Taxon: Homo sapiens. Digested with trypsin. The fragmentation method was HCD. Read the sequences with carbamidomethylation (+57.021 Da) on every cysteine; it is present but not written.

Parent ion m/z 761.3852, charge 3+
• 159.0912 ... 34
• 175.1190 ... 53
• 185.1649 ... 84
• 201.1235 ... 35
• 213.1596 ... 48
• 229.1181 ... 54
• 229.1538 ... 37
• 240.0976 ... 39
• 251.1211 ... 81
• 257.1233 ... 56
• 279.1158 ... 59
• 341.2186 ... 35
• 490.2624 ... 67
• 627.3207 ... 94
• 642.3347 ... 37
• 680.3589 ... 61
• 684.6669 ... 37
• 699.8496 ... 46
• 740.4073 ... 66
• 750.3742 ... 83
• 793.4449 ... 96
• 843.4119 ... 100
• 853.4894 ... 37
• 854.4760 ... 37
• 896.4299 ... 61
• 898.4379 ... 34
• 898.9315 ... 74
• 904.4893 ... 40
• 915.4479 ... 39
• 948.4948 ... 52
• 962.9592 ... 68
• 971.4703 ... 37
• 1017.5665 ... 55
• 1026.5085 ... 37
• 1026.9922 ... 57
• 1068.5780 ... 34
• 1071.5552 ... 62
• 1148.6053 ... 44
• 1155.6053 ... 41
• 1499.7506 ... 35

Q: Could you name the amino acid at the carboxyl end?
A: Arginine, R.

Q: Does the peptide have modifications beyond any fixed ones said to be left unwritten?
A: Yes. Reportable: deamidation on N8.

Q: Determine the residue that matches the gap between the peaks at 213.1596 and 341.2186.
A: Observed 128.0590, residue mass 128.0586, matched to glutamine (Q).

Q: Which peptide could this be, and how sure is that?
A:
* VLQQQWTN(deam)QSSQLLHSVER (prob. 85%)
* VLQQQWTNQ(deam)SSQLLHSVER (prob. 15%)

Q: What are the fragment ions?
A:
- y1, 175.12
- y4, 490.26
- y5, 627.32
- y6, 740.41
- y7, 853.49
- y9, 1068.58
- y10, 1155.61
- y11++, 642.33
- y12++, 699.85
- y13, 1499.75
- y13++, 750.37
- y14++, 843.41
- y16++, 971.47
- b2, 213.16
- b3, 341.22
- y15-H2O++, 898.44
- y15-NH3++, 898.93
- y16-NH3++, 962.96
- y17-H2O++, 1026.51
- y17-NH3++, 1026.99
- a2, 185.16
- int. VE-CO, 201.12
- int. VE, 229.12
- int. QQ, 257.12
- imm W, 159.09

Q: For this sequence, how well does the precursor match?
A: Calc. m/z 761.3890, error -5.0 ppm.

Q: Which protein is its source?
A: Adhesion G protein-coupled receptor F5 (ADGRF5, Q8IZF2), residues 813 to 831.

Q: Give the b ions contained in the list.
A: b2 and b3.

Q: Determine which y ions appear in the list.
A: y1, y4, y5, y6, y7, y9, y10, y11, y12, y13, y14 and y16.